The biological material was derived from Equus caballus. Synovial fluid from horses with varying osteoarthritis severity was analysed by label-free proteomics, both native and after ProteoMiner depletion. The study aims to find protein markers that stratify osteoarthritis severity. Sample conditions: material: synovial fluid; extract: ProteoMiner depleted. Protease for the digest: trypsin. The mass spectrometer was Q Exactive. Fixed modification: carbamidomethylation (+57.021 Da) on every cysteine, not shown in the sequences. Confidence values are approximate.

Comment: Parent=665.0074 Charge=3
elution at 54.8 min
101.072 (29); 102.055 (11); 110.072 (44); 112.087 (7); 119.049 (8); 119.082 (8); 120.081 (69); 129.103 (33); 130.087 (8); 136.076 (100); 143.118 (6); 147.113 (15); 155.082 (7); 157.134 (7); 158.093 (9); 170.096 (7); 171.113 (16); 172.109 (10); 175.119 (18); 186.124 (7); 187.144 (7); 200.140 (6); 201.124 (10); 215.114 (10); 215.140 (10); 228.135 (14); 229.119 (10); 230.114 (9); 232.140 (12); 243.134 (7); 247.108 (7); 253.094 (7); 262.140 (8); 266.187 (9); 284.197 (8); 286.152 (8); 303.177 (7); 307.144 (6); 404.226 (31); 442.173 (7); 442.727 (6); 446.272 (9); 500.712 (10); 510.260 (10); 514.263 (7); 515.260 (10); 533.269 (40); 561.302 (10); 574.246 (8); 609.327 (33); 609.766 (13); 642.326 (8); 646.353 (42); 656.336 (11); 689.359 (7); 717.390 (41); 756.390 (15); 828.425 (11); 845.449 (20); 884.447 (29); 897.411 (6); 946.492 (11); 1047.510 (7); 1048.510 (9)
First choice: IDERLEQYTQAIETAGR
Conf.: 99%
Close rivals: none
PTMs: none; Calculated mass: 1991.9912 Da; Error: +4.6 ppm; Share of listed intensity explained: 54%; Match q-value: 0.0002; From protein: Lymphocyte specific protein 1 (LSP1, A0A9L0SA76); Residues: 435-451; Order not fixed by the main ion series: I1-D2, E3-R4, L5-E6
Fragment assignments: [(136.08, "imm(Y)"), (646.35, "y6"), (717.39, "y7"), (533.27, "y5"), (404.23, "y4"), (884.45, "b7"), (101.07, "imm(Q)"), (845.45, "y8"), (175.12, "y1"), (756.39, "b6"), (232.14, "y2"), (102.06, "imm(E)"), (946.49, "y9"), (828.43, "y8-NH3"), (515.26, "y5-H2O"), (201.12, "a2"), (215.14, "int(LE-CO)"), (215.11, "y2-NH3"), (229.12, "b2"), (158.09, "y1-NH3"), (230.11, "int(TQ)"), (286.15, "y3-NH3"), (243.13, "int(LE)"), (112.09, "imm(R-NH3)"), (514.26, "b4"), (303.18, "y3"), (1047.51, "b8"), (442.73, "b7²⁺")]